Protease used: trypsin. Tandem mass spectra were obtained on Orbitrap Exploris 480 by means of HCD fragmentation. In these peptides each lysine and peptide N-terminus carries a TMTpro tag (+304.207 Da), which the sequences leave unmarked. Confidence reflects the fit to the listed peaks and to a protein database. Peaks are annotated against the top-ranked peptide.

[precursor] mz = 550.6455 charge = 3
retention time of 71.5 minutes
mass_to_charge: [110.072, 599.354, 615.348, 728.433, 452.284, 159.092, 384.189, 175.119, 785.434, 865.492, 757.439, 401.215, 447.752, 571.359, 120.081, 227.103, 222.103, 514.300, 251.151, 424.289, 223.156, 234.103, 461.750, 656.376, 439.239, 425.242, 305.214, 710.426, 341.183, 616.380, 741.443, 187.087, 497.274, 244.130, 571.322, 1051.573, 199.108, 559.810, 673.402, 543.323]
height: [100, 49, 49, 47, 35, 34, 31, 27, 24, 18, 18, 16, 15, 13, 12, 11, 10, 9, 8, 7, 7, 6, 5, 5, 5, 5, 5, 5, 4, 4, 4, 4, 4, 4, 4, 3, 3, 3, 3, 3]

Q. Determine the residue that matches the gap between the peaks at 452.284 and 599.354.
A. Peak-to-peak difference 147.070; matches phenylalanine (F), residue mass 147.068.

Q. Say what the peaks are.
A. imm(H) = 110.07 | imm(F) = 120.08 | imm(W) = 159.09 | y(1) = 175.12 | int. PE-CO = 199.11 | int. HL-CO = 223.16 | int. PE = 227.10 | int. HL = 251.15 | cleaved tag = 305.21 | y(3)-NH3 = 384.19 | y(3) = 401.22 | a(1) = 424.29 | b(1) = 452.28 | b(4)++ = 461.75 | y(4)-NH3 = 497.27 | y(4) = 514.30 | b(6)-H2O++ = 559.81 | a(2) = 571.36 | b(2) = 599.35 | y(5) = 615.35 | y(6)-H2O = 710.43 | y(6) = 728.43 | a(3) = 757.44 | b(3) = 785.43 | y(7) = 865.49 | y(8) = 1051.57

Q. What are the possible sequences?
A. FFWHLTLPER
Confidence in the match: high, 99%

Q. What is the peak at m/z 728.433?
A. You are looking at y(6) at m/z 728.433, which corresponds to the last 6 residues (LTLPER), charge 1+.

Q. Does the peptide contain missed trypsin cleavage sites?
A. No, none.

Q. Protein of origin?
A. Caspase-6 (Casp6, O08738), residues 38 to 47.